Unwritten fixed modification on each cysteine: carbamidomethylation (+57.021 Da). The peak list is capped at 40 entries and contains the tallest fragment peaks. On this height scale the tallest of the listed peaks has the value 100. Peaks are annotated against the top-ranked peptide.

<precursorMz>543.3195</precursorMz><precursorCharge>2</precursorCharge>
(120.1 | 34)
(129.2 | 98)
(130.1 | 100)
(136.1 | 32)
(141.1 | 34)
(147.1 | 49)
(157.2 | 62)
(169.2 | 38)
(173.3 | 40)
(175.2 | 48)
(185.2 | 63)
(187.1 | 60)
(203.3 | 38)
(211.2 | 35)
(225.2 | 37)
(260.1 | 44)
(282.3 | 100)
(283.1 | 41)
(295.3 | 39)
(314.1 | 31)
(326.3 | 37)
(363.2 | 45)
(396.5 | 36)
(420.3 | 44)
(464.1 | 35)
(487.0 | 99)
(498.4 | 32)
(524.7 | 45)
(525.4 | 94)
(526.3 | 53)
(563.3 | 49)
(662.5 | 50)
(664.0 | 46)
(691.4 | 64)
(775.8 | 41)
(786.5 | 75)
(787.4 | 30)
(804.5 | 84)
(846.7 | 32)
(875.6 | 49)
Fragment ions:
| m/z | ion |
|---|---|
| 175.2 | y1 |
| 563.3 | y5 |
| 691.4 | y6 |
| 804.5 | y7 |
| 875.6 | y8 |
| 487.0 | y9++ |
| 211.2 | b2 |
| 157.2 | y1-H2O |
| 282.3 | y5++ or b3 |
Suggested sequence: IPALQSTLSR (very strong, 99%)
Modifications: none
Elemental formula: C47H84N14O15
Calculated mass: 1084.6241 Da
Cleavages seen: 6 of 9
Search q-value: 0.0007
Species: Deinococcus radiodurans

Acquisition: Proteolytic enzyme: trypsin. Note that fragmentation was by HCD. Fragment tolerance: 0.5 m/z.